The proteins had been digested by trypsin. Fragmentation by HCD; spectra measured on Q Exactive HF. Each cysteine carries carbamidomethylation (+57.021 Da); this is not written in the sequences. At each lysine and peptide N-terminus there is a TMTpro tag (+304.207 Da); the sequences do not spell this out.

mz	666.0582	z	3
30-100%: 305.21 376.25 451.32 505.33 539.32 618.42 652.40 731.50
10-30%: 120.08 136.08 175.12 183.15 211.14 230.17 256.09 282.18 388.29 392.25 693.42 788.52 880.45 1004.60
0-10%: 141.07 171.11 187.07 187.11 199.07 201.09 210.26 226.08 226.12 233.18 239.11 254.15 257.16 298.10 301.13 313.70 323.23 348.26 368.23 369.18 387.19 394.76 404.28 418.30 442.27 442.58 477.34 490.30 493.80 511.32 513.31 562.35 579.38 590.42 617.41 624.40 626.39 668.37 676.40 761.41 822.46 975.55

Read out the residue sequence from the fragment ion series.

With a charge of 3+, the precursor at m/z 666.0582 amounts to 1995.153 Da as a neutral molecule.

y-ion ladder, read starting at the C-terminus, from H2O plus a proton (19.018):
y1 451.32: +432.30 = K(+304.21)
y2 579.38: +128.06 = Q
y3 693.42: +114.04 = N
y4 822.46: +129.04 = E
Step from the final y ion to the whole peptide (MH+): 1173.70 = an unassigned stretch

The b series goes from the N-terminus, and its starting value is a proton (1.007):
b1 392.25: +391.24 = S with the terminal +304.21
b2 505.33: +113.08 = L/I
b3 618.42: +113.09 = L/I
b4 731.50: +113.08 = L/I
b5 788.52: +57.02 = G
b7 1004.60: +216.08 = possibly D + T, or E + S (order not shown)

Between the cleavages of b 1004.60 and y 822.46, by the precursor mass: 170.11 = possibly A + V, or G + L/I (order not shown)

Partial sequence: SLLLG[gap 216.08][gap 170.11]ENQK. Mass does not tell L from I, so L stands for either.

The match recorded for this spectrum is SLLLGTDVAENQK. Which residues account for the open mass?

TD accounts for the 216.08 gap (calc. 216.075).
VA accounts for the 170.11 gap (calc. 170.106).
Its calculated mass is 1995.150 Da, and the precursor gives 1995.153.

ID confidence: 99%
Annotated peaks:
451.32 y1
579.38 y2
693.42 y3
822.46 y4
392.25 b1
505.33 b2
618.42 b3
731.50 b4
788.52 b5
1004.60 b7
562.35 y2-NH3
676.40 y3-NH3
975.55 y6-NH3
477.34 a2
590.42 a3
387.19 internal-LGTD
305.21 whole tag